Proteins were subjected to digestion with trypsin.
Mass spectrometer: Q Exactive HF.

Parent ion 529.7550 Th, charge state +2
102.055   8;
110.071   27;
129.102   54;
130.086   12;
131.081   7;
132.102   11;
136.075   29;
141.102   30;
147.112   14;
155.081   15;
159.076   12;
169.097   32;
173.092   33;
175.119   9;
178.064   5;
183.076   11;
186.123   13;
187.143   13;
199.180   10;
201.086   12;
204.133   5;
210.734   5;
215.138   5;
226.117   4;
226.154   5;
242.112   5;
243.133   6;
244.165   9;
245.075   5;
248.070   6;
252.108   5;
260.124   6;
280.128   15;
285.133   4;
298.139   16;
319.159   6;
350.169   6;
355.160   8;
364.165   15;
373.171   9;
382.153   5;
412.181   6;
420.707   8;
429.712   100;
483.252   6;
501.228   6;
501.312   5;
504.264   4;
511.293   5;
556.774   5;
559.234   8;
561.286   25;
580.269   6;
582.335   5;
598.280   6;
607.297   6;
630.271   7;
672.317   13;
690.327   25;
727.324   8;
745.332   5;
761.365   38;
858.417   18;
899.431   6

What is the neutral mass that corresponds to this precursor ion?
Result 1057.495 Da; calc: (m/z − 1.00728) × 2.

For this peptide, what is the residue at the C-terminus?
L/I = leucine or isoleucine.

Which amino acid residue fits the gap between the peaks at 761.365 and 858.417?
With a residue mass of 97.053, proline (P) matches the gap of 97.052.

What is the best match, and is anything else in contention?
{"EAPAEGKDEL": "very high, 99%"}

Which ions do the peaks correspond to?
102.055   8 a1;
110.071   27 n/a;
129.102   54 n/a;
130.086   12 n/a;
131.081   7 n/a;
132.102   11 y1;
136.075   29 n/a;
141.102   30 AP-CO internal;
147.112   14 n/a;
155.081   15 n/a;
159.076   12 n/a;
169.097   32 AP internal;
173.092   33 a2;
175.119   9 n/a;
178.064   5 n/a;
183.076   11 b2-H2O;
186.123   13 GK internal;
187.143   13 n/a;
199.180   10 n/a;
201.086   12 b2;
204.133   5 n/a;
210.734   5 n/a;
215.138   5 n/a;
226.117   4 n/a;
226.154   5 n/a;
242.112   5 n/a;
243.133   6 y2-H2O;
244.165   9 n/a;
245.075   5 DE internal;
248.070   6 n/a;
252.108   5 n/a;
260.124   6 n/a;
280.128   15 b3-H2O;
285.133   4 n/a;
298.139   16 b3;
319.159   6 n/a;
350.169   6 n/a;
355.160   8 PAEG internal;
364.165   15 n/a;
373.171   9 KDE internal;
382.153   5 n/a;
412.181   6 n/a;
420.707   8 y8-H2O++;
429.712   100 y8++;
483.252   6 PAEGK internal;
501.228   6 n/a;
501.312   5 n/a;
504.264   4 y4;
511.293   5 n/a;
556.774   5 n/a;
559.234   8 n/a;
561.286   25 y5;
580.269   6 n/a;
582.335   5 n/a;
598.280   6 PAEGKD internal;
607.297   6 n/a;
630.271   7 n/a;
672.317   13 y6-H2O;
690.327   25 y6;
727.324   8 n/a;
745.332   5 n/a;
761.365   38 y7;
858.417   18 y8;
899.431   6 n/a

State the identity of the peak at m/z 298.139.
m/z 298.139: b3, the first 3 residues (EAP), charge 1+.

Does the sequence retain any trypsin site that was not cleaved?
1 left uncut: after K7.

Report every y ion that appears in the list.
y1, y4, y5, y6, y7 and y8.